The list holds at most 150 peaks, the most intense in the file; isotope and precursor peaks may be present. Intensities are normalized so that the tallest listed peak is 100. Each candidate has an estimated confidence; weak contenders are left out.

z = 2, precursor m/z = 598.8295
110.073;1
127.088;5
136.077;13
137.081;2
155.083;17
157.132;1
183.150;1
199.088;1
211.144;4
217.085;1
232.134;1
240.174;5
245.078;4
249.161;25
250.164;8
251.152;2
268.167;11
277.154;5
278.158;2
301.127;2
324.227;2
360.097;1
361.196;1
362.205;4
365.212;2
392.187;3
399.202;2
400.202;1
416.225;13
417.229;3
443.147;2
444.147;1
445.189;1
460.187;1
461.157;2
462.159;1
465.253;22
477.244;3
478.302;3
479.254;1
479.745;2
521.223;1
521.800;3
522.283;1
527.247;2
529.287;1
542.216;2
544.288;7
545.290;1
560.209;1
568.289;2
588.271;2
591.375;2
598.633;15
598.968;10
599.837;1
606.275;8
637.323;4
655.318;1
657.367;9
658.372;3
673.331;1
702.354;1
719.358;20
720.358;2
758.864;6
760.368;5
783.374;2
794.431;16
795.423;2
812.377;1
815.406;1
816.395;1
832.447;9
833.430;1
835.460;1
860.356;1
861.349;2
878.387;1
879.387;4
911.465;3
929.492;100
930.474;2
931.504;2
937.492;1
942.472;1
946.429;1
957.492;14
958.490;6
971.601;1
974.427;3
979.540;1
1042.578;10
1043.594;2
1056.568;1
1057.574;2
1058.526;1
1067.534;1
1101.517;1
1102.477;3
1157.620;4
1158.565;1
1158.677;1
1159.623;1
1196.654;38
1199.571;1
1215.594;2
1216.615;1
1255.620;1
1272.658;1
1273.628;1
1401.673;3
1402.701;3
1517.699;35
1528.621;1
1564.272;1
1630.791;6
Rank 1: GPLPIIEDSQK (prob. 99%)
Modifications: none; Chemical formula: C53H89N13O18; Mass error: -0.3 ppm; Matched intensity: 47%; Bond coverage: 6 of 10; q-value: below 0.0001; Order not fixed by the main ion series: G1-P2, E7-D8, S9-K11
Peak annotations: 127.088 a(2), 155.083 b(2), 183.150 internal PL-CO, 211.144 internal PL, 217.085 internal ED-CO, 240.174 a(3), 245.078 internal ED, 268.167 b(3), 324.227 internal LPI, 362.205 y(3), 365.212 b(4), 465.253 y(8)²⁺, 478.302 b(5), 521.800 y(9)²⁺, 588.271 y(5)-H2O, 591.375 b(6), 606.275 y(5), 719.358 y(6), 720.358 y(6) 13C, 815.406 y(7)-NH3, 832.447 y(7), 835.460 b(8), 911.465 y(8)-H2O, 929.492 y(8), 1042.578 y(9), 1196.654 parent

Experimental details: The digest was prepared with trypsin.